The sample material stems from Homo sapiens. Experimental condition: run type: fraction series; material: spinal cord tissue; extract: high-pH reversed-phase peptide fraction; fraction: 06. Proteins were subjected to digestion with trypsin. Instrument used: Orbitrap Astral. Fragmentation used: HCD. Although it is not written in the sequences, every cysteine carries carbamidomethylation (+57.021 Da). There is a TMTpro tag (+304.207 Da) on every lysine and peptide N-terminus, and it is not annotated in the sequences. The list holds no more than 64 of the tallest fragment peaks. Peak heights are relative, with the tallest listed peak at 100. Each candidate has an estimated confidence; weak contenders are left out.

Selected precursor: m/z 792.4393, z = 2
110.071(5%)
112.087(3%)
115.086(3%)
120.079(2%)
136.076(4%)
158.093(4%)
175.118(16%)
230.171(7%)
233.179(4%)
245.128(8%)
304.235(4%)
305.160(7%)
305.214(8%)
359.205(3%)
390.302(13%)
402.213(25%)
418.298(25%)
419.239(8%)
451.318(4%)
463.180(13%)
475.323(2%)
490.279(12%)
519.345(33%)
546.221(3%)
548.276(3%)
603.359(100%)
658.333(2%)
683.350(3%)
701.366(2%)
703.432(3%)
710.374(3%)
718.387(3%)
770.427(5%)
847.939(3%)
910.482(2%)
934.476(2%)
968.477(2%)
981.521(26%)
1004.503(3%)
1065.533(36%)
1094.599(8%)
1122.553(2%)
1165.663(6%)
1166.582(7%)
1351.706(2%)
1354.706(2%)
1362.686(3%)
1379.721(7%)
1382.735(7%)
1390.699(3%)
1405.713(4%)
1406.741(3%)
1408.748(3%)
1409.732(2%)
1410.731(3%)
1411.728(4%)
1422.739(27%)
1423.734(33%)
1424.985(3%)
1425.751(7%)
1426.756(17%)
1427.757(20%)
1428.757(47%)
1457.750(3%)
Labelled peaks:
603.359 → y5
1065.533 → y9
519.345 → b2
981.521 → b6
418.298 → b1
402.213 → y3-17
175.118 → y1
390.302 → a1
463.180 → internal-PSYD
490.279 → y4
419.239 → y3
245.128 → internal-PF
305.214 → whole tag
1094.599 → b7
1166.582 → y10
305.160 → y2-17
158.093 → y1-17
136.076 → imm. Y
112.087 → imm. R-17
703.432 → b4
718.387 → y6
701.366 → y6-17
968.477 → y8
120.079 → imm. F
Suggested sequence: LTPSYDLAPFR (confidence 0.99)
Mods: only the fixed ones
Explained intensity: 58%
Bonds covered: 9 of 10
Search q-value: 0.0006
Protein's organism: Homo sapiens
Stretches of unproven order: P9-F10